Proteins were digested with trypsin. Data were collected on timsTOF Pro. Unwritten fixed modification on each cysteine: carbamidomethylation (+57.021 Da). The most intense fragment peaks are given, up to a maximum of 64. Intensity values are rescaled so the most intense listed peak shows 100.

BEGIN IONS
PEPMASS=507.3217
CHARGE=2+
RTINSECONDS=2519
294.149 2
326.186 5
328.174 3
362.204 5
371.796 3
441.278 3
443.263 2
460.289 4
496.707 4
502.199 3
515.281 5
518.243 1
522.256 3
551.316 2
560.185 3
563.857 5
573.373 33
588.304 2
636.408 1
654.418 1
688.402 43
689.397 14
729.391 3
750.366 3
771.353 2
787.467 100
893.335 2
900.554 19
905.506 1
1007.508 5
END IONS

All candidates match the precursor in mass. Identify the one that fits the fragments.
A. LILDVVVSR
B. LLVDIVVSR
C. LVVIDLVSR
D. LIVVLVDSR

B.

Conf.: almost certain
Identified fragments:
ion	m/z
y4	460.289
y5	573.373
y6	688.402
y7	787.467
y8	900.554
y4-NH3	443.263